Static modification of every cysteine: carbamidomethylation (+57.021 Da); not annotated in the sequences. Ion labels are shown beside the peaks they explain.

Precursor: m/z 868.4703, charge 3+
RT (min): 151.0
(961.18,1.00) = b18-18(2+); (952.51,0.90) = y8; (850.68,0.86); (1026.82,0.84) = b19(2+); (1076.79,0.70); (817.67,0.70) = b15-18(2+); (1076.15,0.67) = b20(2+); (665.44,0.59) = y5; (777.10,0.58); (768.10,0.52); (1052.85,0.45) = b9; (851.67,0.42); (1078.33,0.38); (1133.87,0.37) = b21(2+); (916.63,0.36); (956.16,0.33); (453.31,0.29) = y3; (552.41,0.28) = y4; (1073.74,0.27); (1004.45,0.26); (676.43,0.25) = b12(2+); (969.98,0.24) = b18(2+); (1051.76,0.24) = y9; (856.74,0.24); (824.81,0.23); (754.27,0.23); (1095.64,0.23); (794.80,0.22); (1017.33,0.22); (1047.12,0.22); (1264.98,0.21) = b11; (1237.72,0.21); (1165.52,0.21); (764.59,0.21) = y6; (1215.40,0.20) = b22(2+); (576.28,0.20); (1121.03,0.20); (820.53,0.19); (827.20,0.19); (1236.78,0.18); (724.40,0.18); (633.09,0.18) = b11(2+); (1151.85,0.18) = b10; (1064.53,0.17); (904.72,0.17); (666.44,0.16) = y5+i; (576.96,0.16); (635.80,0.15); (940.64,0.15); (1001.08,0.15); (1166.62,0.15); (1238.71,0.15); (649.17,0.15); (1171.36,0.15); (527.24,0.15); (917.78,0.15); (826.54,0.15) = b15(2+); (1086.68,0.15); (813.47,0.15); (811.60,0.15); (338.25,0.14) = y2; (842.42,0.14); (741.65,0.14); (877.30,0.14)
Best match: (+26)-KQLVDEIAEVLSNSVSTVIVDYR
Est. probability: 45%
Measured neutral mass: 2602.389 Da

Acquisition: Species: Staphylococcus aureus subsp. aureus str. Newman. The proteins underwent trypsin digestion. The experiment used CID for fragmentation. Fragment masses are of low resolution, good to about 0.5 m/z.